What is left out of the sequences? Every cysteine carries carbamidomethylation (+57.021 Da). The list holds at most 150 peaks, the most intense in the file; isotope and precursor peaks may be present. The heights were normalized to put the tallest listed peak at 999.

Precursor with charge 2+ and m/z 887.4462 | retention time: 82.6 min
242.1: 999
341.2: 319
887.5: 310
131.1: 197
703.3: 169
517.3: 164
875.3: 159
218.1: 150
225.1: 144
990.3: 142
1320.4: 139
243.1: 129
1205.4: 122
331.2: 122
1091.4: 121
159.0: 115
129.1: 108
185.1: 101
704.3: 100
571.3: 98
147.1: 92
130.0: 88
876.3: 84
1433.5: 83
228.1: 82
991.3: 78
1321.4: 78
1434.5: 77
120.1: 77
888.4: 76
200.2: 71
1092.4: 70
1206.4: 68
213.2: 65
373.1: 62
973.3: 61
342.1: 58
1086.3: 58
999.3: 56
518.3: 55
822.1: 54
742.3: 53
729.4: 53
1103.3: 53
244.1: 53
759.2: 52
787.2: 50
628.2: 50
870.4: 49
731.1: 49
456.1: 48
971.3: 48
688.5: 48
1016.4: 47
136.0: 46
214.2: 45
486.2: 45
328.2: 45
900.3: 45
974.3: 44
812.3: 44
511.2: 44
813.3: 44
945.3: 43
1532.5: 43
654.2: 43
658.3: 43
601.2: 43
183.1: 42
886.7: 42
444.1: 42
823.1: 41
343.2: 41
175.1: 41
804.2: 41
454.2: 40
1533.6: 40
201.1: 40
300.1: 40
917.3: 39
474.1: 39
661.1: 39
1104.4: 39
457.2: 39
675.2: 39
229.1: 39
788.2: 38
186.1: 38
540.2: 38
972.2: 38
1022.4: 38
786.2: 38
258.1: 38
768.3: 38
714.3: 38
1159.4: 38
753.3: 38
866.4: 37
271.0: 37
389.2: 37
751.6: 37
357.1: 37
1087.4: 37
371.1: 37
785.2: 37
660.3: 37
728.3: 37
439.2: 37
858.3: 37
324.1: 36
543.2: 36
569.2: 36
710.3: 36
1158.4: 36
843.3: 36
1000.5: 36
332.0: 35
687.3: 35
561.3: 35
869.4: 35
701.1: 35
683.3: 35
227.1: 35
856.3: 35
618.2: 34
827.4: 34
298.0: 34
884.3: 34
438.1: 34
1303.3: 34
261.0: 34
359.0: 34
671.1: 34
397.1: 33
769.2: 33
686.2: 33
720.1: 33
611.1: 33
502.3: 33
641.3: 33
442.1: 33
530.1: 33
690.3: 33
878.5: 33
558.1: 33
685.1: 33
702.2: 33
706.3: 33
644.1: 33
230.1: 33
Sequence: LQVLDNTDGDWWLAK [very high]
Modifications: none
Molecular formula: C81H120N20O25
Monoisotopic mass: 1772.8733 Da
Error: +2.5 ppm
Bond coverage: 12 of 14
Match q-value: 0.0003
Taxon: Exaiptasia diaphana
Annotation: 147.1 is y1; 218.1 is y2; 331.2 is y3; 517.3 is y4; 703.3 is y5; 875.3 is y7; 990.3 is y8; 1091.4 is y9; 1205.4 is y10; 1320.4 is y11; 1433.5 is y12; 242.1 is b2; 341.2 is b3; 454.2 is b4; 569.2 is b5; 683.3 is b6; 129.1 is y1-H2O; 225.1 is b2-NH3; 324.1 is b3-NH3; 159.0 is immonium W; 518.3 is y4 isotope; 704.3 is y5 isotope; 876.3 is y7 isotope; 991.3 is y8 isotope; 1092.4 is y9 isotope; 1206.4 is y10 isotope; 1321.4 is y11 isotope; 1434.5 is y12 isotope

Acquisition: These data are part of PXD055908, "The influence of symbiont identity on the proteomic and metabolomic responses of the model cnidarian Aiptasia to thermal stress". Sample organism: Exaiptasia diaphana. Digestion of the proteins employed trypsin. Acquisition: HCD on Orbitrap Fusion Lumos. The fragment scans are low resolution (about ±0.5 m/z).